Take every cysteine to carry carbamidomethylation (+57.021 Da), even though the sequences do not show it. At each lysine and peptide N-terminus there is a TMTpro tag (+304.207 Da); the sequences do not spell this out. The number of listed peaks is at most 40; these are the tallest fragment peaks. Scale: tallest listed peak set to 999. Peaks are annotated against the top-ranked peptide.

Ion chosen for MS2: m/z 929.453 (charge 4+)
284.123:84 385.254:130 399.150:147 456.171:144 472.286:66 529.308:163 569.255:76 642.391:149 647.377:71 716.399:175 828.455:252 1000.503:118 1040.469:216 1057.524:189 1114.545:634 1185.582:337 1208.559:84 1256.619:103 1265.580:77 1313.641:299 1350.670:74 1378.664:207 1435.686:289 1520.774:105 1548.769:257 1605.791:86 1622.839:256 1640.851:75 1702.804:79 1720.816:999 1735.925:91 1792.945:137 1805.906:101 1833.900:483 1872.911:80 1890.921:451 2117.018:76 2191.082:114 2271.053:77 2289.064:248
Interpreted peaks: y3+ +PLR at 385.25, y4+ +S at 472.29, y5+ +G at 529.31, y6+ +L at 642.39, y8+ +GE at 828.46, y10+ +GD at 1000.50, y11+ +G at 1057.52, y12+ +G at 1114.55, y13+ +A at 1185.58, y14+ +A at 1256.62, y15+ +G at 1313.64, b3+ +ARD at 647.38, b6+ +S[Phospho]PE at 1040.47, b8+ +PA at 1208.56, b9+ +G at 1265.58, b10+ +L at 1378.66, b11+ +G at 1435.69, b12+ +I at 1548.77, b13+ +G at 1605.79, b14+ +D at 1720.82, b15+ +I at 1833.90, b16+ +G at 1890.92, b18+ +PE at 2117.02, b20+ +GD at 2289.06, b4-H3PO4+ at 716.40, b14-H3PO4+ at 1622.84, b14-H2O+ at 1702.80, b15-H3PO4+ at 1735.93, b16-H3PO4+ at 1792.95, b16-H2O+ at 1872.91, b20-H3PO4+ at 2191.08, b20-H2O+ at 2271.05, a10+ at 1350.67, a12+ at 1520.77, a15+ at 1805.91, GPE internal at 284.12, PEGD internal at 399.15, PEGDLG internal at 569.26
Top hit: ARDS[Phospho]PEPAGLGIGDIGPEGDLGAAGGGDGELGSPLR
Match confidence: 99%
Modified residues: phosphorylation on S4; Theoretical neutral mass: 3713.7859 Da; Backbone bonds with an ion: 24 of 35; Taxon: Rattus norvegicus

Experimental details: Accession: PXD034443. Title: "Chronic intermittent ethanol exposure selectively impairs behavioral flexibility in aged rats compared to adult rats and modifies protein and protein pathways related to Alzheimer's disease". The sample under study is from Rattus norvegicus. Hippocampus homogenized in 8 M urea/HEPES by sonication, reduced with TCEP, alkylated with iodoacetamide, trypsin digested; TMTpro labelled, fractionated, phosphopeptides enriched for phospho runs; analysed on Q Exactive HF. Conditions of this sample: material: hippocampus; time: aged (70 weeks old at start); extract: phosphopeptide enrichment; tmt mix: ethanol gavage and water gavage rats; fraction: 5. Digestion: trypsin. Acquired on Q Exactive HF.